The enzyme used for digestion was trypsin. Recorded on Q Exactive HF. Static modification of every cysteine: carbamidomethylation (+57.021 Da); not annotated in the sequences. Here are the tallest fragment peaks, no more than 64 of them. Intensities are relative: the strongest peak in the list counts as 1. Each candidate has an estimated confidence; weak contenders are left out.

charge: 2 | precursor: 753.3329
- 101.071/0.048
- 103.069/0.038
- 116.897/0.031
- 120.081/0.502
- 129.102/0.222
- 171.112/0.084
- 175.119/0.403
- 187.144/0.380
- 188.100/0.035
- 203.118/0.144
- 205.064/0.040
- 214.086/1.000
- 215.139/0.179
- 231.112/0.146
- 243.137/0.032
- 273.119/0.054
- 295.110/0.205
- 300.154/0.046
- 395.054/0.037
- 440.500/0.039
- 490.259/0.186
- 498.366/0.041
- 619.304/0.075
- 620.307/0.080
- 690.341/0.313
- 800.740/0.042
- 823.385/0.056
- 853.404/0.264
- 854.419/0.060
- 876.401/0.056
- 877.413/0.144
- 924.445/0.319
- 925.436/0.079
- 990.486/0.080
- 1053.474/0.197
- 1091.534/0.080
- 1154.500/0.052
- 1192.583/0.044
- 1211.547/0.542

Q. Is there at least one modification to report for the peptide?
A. Yes, this peptide has oxidation on M2.

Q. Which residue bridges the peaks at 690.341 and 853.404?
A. That is a gap of 163.063, so it matches tyrosine (Y) (residue mass 163.063).

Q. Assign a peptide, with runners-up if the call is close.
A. FM[Oxidation]GTEAYAESIDR (0.99)

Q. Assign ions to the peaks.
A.
  120.081 immonium F
  175.119 y1
  205.064 int(M[Oxidation]G)
  231.112 b2-CH4SO
  273.119 y2-NH3
  295.110 b2
  490.259 y4
  619.304 y5
  690.341 y6
  853.404 y7
  924.445 y8
  1053.474 y9
  1211.547 y11

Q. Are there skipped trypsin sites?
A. No missed cleavages.

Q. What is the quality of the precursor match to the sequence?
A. The mass error is +0.6 ppm, as the calculated m/z is 753.3325.

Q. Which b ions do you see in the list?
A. b2.